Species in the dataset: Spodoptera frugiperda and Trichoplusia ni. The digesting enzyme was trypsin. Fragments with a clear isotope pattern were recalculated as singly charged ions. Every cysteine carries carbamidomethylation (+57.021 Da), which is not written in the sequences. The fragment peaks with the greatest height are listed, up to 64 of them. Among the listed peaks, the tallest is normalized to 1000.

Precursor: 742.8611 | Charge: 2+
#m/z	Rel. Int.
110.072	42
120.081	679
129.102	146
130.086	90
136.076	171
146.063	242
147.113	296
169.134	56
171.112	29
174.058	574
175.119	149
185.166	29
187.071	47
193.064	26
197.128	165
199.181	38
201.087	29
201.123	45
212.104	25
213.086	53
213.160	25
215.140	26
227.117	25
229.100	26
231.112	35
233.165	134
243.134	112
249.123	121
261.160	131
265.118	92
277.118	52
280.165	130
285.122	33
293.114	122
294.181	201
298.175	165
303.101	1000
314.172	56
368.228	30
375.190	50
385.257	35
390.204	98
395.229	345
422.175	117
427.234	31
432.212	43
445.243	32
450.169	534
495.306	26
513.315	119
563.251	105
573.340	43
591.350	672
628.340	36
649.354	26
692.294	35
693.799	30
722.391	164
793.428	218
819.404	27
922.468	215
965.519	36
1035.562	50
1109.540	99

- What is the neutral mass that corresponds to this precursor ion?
  The m/z less the proton mass (1.00728), all multiplied by 2, is 1483.708 Da.

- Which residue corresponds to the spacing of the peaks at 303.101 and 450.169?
  Gap of 147.068 observed, consistent with residue mass 147.068 for phenylalanine (F).

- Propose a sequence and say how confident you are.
  (ac)-MEFLEAMPVTFK
Estimated confidence: almost certain
Other candidates: n/a

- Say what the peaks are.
  - 147.113: y1
- 294.181: y2
- 395.229: y3
- 591.350: y5
- 722.391: y6
- 793.428: y7
- 922.468: y8
- 1035.562: y9
- 174.058: b1
- 303.101: b2
- 450.169: b3
- 563.251: b4
- 692.294: b5
- 129.102: y1-H2O
- 130.086: y1-NH3
- 573.340: y5-H2O
- 146.063: a1
- 422.175: a3
- 169.134: internal PV-CO
- 197.128: internal PV
- 201.087: internal EA
- 201.123: internal VT
- 215.140: internal LE-CO
- 229.100: internal MP
- 231.112: internal TF-H2O
- 233.165: internal FL-CO
- 243.134: internal LE
- 249.123: internal TF
- 261.160: internal FL
- 277.118: internal EF
- 280.165: internal PVT-H2O
- 298.175: internal PVT
- 314.172: internal LEA
- 390.204: internal EFL
- 445.243: internal PVTF
- 120.081: imm. F

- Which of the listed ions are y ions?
  y1, y2, y3, y5, y6, y7, y8 and y9.

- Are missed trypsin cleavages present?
  The peptide contains none.